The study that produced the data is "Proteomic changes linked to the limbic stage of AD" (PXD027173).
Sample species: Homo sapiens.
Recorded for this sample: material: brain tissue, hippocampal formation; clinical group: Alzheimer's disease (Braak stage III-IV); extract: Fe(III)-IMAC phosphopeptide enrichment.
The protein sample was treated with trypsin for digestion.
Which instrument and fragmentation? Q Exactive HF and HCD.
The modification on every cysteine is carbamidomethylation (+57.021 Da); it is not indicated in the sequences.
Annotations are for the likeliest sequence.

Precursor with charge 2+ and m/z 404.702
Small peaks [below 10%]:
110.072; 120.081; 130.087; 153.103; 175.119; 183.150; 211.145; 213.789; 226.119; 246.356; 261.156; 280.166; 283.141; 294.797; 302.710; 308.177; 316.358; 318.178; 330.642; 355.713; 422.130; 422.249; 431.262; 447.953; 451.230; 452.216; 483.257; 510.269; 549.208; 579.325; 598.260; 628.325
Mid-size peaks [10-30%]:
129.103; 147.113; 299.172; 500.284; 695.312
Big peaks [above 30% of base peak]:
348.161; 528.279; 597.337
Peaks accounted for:
348.161  y6(2+)
597.337  y6-H3PO4
500.284  y5-H3PO4
129.103  y1-H2O
299.172  y6-H3PO4(2+)
695.312  y6
147.113  y1
183.150  a2
318.178  y3
211.145  b2
431.262  y4
598.260  y5
280.166  b3-H3PO4
355.713  precursor-H3PO4(2+)
549.208  int(PS[Phospho]LGN)
130.087  y1-NH3
261.156  y2
Sequences that fit: {"LPS[Phospho]LGNK": "99%"}
Elemental formula: C32H58N9O13P; Cleavages seen: 6 of 6; Protein match: Cystine/glutamate transporter (SLC7A11, Q9UPY5); Location: 24-30; Measured neutral mass: 807.389 Da; Residues the ladder does not order: none